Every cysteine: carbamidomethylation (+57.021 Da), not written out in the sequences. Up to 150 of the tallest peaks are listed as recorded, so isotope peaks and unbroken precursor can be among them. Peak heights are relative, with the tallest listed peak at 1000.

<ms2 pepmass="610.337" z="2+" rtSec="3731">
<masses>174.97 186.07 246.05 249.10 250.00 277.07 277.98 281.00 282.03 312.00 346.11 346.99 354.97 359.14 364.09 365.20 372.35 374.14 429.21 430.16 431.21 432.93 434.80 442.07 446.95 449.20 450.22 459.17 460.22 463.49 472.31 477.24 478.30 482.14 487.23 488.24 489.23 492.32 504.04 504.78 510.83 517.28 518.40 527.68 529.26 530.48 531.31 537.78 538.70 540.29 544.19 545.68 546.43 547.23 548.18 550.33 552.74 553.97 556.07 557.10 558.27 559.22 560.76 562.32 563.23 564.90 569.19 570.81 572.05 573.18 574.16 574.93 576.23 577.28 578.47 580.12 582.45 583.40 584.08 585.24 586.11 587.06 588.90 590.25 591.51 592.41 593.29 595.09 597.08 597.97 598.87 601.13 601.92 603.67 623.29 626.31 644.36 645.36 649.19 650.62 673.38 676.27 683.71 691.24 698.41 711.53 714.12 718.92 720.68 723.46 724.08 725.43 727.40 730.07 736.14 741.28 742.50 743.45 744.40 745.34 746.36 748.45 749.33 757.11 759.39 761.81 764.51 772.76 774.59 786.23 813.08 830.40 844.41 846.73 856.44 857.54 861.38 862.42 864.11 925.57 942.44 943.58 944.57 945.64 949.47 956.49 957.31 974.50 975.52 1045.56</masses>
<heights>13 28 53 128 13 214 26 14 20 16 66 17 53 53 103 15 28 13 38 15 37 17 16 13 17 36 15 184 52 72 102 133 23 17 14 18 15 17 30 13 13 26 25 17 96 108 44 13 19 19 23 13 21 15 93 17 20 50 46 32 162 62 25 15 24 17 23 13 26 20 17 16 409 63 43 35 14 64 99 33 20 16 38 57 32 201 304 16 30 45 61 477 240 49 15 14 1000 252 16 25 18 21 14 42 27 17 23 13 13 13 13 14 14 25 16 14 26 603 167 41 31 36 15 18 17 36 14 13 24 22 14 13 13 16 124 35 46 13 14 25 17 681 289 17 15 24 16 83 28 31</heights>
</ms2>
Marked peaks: 246.05 [y2+]; 249.10 [a2+]; 277.07 [b2+]; 346.11 [b3-H2O+]; 359.14 [y3+]; 364.09 [b3+]; 365.20 [b3+ 13C]; 449.20 [a4+]; 459.17 [b4-H2O+]; 472.31 [y4+]; 477.24 [b4+]; 478.30 [b4+ 13C]; 529.26 [y5+]; 558.27 [b5-H2O+]; 559.22 [b5-H2O+ 13C]; 576.23 [b5+]; 577.28 [b5+ 13C]; 601.13 [prec-H2O++]; 644.36 [y6+]; 645.36 [y6+ 13C]; 691.24 [b6+]; 743.45 [y7+]; 744.40 [y7+ 13C]; 748.45 [b7+]; 749.33 [b7+ 13C]; 856.44 [y8+]; 857.54 [y8+ 13C]; 861.38 [b8+]; 862.42 [b8+ 13C]; 925.57 [y9-H2O+]; 943.58 [y9+]; 944.57 [y9+ 13C]; 956.49 [b9-H2O+]; 957.31 [b9-H2O+ 13C]; 974.50 [b9+]; 975.52 [b9+ 13C]; 1045.56 [b10+]
Call: FESLVN[Deamidated]GLIAR (confidence 99%)
Cleavages seen: 9 of 10
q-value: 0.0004

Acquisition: The proteins had been digested by trypsin. Which fragmentation method? CID. The fragment scans are low resolution (about ±0.5 m/z).